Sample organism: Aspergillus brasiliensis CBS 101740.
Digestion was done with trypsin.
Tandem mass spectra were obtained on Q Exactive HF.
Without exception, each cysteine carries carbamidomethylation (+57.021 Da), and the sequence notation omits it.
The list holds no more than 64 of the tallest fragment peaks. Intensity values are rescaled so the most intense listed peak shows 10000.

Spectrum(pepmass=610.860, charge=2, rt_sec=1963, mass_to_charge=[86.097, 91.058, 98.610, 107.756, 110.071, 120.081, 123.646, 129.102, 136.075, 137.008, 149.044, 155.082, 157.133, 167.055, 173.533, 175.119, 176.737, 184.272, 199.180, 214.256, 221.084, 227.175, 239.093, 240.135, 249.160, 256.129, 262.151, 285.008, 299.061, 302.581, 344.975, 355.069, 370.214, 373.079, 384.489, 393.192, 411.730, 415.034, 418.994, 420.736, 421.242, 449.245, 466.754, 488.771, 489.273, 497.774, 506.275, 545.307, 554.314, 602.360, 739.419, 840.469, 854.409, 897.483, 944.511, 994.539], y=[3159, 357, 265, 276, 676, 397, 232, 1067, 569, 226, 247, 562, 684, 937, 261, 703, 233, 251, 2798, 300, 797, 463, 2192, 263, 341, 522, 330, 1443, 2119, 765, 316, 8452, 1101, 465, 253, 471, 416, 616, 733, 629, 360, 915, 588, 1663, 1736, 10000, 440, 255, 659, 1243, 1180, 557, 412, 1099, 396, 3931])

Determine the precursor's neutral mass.
1219.705 Da, obtained as 2 × (m/z − 1.00728).

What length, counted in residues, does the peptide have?
Its length is 11 residues.

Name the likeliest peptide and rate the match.
1. ILPGTHLNLSR: high, 99%

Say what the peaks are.
86.097 → imm L/I
110.071 → imm H
155.082 → PG internal
175.119 → y1
199.180 → a2
227.175 → b2
256.129 → PGT internal
262.151 → y2
370.214 → y6^2
411.730 → y7-H2O^2
420.736 → y7^2
449.245 → y8^2
488.771 → y9-H2O^2
489.273 → y4
497.774 → y9^2
506.275 → PGTHL internal
545.307 → y10-H2O^2
554.314 → y10^2
602.360 → y5
739.419 → y6
840.469 → y7
897.483 → y8
994.539 → y9

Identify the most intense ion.
The peak at m/z 497.774 is y9^2: the last 9 residues (PGTHLNLSR), charge 2+.

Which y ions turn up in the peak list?
y1, y2, y4, y5, y6, y7, y8, y9 and y10.